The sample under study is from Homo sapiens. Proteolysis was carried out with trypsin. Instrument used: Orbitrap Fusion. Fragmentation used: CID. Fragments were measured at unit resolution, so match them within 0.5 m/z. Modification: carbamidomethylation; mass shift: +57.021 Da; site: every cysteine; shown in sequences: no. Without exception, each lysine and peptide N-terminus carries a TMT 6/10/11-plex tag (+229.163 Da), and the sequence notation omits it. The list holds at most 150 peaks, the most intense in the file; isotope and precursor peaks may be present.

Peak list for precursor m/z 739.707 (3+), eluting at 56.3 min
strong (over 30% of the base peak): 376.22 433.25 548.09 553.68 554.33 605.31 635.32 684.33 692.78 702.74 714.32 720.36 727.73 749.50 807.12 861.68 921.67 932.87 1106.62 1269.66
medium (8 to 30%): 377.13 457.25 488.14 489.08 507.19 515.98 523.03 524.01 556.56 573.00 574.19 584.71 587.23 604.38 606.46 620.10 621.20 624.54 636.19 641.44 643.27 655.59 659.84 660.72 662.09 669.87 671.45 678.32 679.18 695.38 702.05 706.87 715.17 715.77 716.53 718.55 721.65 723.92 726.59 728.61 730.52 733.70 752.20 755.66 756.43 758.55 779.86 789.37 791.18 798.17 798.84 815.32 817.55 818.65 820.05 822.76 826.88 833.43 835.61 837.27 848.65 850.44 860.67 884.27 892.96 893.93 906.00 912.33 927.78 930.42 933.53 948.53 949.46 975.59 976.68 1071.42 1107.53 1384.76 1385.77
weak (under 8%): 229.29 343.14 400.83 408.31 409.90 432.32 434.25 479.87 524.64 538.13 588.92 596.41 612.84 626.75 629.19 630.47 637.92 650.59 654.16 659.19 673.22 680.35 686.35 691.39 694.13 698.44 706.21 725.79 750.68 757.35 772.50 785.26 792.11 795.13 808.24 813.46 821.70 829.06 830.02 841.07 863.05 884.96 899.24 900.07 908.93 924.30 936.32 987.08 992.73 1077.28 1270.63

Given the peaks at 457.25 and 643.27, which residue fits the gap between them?
Measured gap 186.02 versus residue mass 186.08: a match to tryptophan (W).

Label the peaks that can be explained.
m/z 376.22: y(1) +K
m/z 433.25: y(2) +G
m/z 548.09: y(3) +D
m/z 605.31: y(4) +G
m/z 720.36: y(5) +D
m/z 833.43: y(6) +L
m/z 948.53: y(7) +D
m/z 556.56: y(8)²⁺ +Y
m/z 679.18: y(10)²⁺ +NM
m/z 343.14: b(1) +L
m/z 457.25: b(2) +N
m/z 643.27: b(3) +W
m/z 714.32: b(4) +A
m/z 861.68: b(5) +F
m/z 975.59: b(6) +N
m/z 1106.62: b(7) +M
m/z 553.68: b(7)²⁺
m/z 1269.66: b(8) +Y
m/z 635.32: b(8)²⁺
m/z 1384.76: b(9) +D
m/z 692.78: b(9)²⁺
m/z 749.50: b(10)²⁺ +L
m/z 807.12: b(11)²⁺ +D
m/z 835.61: b(12)²⁺ +G
m/z 892.96: b(13)²⁺ +D
m/z 921.67: b(14)²⁺ +G
m/z 377.13: y(1) M+1
m/z 434.25: y(2) M+1
m/z 606.46: y(4) M+1
m/z 715.17: b(4) M+1
m/z 949.46: y(7) M+1
m/z 976.68: b(6) M+1
m/z 1107.53: b(7) M+1
m/z 1270.63: b(8) M+1
m/z 1385.77: b(9) M+1

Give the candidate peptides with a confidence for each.
LNWAFNMYDLDGDGK (0.99)

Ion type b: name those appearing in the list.
b1, b2, b3, b4, b5, b6, b7, b8, b9, b10, b11, b12, b13 and b14.

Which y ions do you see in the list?
y1, y2, y3, y4, y5, y6, y7, y8 and y10.

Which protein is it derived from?
Visinin-like protein 1 (VSNL1, P62760), residues 101 to 115.

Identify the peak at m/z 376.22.
The annotation at m/z 376.22 is y(1), which stands for the last residue (K), charge 1+.